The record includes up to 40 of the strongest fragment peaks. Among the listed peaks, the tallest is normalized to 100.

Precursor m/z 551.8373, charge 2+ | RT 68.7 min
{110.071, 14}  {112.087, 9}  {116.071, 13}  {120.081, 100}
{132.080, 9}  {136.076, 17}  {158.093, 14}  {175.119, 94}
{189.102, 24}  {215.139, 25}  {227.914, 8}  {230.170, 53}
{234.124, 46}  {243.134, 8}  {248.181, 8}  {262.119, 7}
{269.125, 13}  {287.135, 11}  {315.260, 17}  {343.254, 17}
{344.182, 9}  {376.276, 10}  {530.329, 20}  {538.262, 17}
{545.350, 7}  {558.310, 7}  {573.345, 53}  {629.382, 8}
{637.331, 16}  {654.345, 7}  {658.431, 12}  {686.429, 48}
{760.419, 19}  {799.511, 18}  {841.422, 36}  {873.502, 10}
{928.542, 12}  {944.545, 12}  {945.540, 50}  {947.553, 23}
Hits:
* (tmt)-ITEILER: 70%
* (tmt)-LTELLER: 30%
I/L variants: identical fragment masses.
Precursor neutral mass: 1101.660 Da
Identified fragments, taking the likeliest candidate:
175.119 → y1
573.345 → b3
230.170 → tag ion
686.429 → b4
530.329 → y4
760.419 → y6
799.511 → b5
343.254 → b1
315.260 → a1
158.093 → y1-NH3
658.431 → a4
287.135 → y2-NH3
344.182 → internal TEI
112.087 → imm. R-NH3
545.350 → a3

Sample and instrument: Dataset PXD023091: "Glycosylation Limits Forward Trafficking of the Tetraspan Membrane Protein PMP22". This one is from Homo sapiens. Sample conditions: strain: HEK293; material: cell lysate; treatment: anti-myc co-immunoprecipitation (PMP22 bait); extract: anti-myc immunoprecipitate; method: TMT 6-plex, MudPIT LC-MS/MS. Enzyme: trypsin. Fragmentation was done with HCD.